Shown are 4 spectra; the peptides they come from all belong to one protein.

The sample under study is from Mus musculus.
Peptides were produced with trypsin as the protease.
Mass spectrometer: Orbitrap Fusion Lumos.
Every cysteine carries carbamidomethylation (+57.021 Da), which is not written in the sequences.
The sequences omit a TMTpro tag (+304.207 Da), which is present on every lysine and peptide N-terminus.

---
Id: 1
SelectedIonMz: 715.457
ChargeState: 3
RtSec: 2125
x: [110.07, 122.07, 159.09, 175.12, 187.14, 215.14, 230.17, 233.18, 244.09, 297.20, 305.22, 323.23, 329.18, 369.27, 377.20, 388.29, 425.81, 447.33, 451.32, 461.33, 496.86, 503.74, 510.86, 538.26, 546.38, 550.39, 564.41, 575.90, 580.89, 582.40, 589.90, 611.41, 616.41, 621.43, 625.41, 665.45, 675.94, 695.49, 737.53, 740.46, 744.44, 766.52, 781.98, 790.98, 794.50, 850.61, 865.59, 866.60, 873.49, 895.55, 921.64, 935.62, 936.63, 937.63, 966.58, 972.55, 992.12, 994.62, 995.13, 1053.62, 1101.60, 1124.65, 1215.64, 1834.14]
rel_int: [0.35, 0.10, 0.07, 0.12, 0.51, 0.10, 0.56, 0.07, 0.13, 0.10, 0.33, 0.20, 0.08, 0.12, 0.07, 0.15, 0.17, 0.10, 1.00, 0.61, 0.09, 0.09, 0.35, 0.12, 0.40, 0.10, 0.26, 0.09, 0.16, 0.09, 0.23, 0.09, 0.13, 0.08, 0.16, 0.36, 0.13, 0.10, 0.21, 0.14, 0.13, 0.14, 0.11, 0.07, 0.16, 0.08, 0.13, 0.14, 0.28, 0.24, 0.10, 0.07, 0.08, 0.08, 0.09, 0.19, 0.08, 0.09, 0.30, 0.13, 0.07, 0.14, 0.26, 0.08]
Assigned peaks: y1 +K at 451.32, y2 +L at 564.41, y3 +T at 665.45, y4 +E at 794.50, y5 +T at 895.55, y6 +A at 966.58, y7 +S at 1053.62, y8 +A at 1124.65, b1 +K at 737.53, b1++ at 369.27, b2 +L at 850.61, b2++ at 425.81, b3 +A at 921.64, b3++ at 461.33, b4++ +V at 510.86, b5++ +A at 546.38, b6++ +S at 589.90, b7++ +A at 625.41, b8++ +T at 675.94, b9++ +E at 740.46, b10++ +T at 790.98, b6-H2O++ at 580.89, b7-H2O++ at 616.41, b10-H2O++ at 781.98, TL-CO internal at 187.14, TL internal at 215.14, AVAS internal at 329.18, cleaved tag at 305.22
Leading candidate: KLAVASATETLK
Conf.: very strong

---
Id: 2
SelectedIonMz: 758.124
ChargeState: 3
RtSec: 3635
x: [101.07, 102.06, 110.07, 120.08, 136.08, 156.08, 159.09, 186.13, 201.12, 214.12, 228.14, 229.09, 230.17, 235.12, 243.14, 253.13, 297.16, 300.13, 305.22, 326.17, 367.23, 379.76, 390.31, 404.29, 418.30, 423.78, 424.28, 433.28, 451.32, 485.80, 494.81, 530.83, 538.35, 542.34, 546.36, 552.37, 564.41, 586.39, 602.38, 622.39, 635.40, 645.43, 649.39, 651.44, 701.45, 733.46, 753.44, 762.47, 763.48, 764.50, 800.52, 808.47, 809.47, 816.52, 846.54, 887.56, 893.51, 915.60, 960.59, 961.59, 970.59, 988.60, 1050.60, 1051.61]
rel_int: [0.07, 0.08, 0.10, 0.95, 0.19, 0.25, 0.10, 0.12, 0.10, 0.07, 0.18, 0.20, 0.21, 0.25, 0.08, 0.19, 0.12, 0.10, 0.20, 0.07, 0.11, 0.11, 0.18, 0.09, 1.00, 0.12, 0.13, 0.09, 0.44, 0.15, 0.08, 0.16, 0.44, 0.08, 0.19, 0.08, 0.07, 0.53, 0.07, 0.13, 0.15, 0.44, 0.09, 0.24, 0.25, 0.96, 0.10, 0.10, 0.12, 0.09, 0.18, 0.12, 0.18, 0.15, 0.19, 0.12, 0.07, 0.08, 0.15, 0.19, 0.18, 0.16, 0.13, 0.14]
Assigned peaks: y1 +K at 451.32, y2 +T at 552.37, y4 +SN at 753.44, b1 +Q at 433.28, b2 +L at 546.36, b3 +V at 645.43, b5 +LE at 887.56, b6 +T at 988.60, y3-NH3 at 649.39, b6-H2O at 970.59, immonium Q at 101.07, immonium E at 102.06, immonium Y at 136.08, cleaved tag at 305.22
Leading candidate: QLVLETLYALASNTK
Conf.: very strong

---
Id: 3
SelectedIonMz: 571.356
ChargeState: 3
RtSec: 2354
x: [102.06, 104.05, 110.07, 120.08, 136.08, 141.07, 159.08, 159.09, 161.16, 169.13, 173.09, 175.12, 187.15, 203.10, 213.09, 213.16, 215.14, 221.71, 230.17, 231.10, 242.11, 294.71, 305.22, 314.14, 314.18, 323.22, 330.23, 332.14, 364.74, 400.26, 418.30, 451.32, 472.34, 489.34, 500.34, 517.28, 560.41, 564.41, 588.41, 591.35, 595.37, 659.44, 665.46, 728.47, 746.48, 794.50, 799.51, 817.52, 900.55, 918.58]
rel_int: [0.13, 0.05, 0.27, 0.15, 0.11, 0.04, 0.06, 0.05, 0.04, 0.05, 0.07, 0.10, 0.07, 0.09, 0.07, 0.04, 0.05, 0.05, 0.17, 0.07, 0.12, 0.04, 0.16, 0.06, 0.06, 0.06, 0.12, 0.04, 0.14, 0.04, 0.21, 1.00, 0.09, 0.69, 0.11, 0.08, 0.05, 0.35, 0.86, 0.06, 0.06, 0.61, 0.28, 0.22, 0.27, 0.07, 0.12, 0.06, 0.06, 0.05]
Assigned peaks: y1 +K at 451.32, y2 +L at 564.41, y3 +T at 665.46, y4 +E at 794.50, b1 +L at 418.30, b2 +A at 489.34, b3 +V at 588.41, b4 +A at 659.44, b5 +S at 746.48, b6 +A at 817.52, b7 +T at 918.58, b5-H2O at 728.47, b6-H2O at 799.51, b7-H2O at 900.55, a3 at 560.41, AS-H2O internal at 141.07, AS internal at 159.08, AT internal at 173.09, TL-CO internal at 187.15, TE-CO internal at 203.10, TE-H2O internal at 213.09, TL internal at 215.14, TE internal at 231.10, TET-H2O internal at 314.14, TET internal at 332.14, immonium E at 102.06, cleaved tag at 305.22
Leading candidate: LAVASATETLK
Conf.: very strong

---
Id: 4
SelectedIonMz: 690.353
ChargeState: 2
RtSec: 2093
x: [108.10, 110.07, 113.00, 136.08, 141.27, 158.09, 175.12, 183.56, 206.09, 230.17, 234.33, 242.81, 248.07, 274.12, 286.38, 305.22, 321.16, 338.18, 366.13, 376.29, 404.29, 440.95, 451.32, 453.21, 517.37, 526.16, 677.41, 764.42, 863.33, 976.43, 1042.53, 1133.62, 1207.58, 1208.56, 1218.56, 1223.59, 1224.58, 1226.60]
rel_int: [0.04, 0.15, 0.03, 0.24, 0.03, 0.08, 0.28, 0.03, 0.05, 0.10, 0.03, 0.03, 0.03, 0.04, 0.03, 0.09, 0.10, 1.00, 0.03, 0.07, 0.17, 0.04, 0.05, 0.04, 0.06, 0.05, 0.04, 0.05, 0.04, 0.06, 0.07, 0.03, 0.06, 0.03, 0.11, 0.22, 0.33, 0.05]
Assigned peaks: y1 +R at 175.12, y2 +Y at 338.18, y3 +D at 453.21, y6 +CSY at 863.33, y7 +L at 976.43, b1 +V at 404.29, b2 +L at 517.37, b3 +C at 677.41, b4 +S at 764.42, b6 +YD at 1042.53, y1-NH3 at 158.09, y2-NH3 at 321.16, a1 at 376.29, CS internal at 248.07, LC internal at 274.12, SYD internal at 366.13, immonium Y at 136.08, cleaved tag at 305.22
Leading candidate: VLCSYDYR
Conf.: very strong

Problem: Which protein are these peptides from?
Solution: DnaJ heat shock protein family (Hsp40) member C13 (Dnajc13, D4AFX7).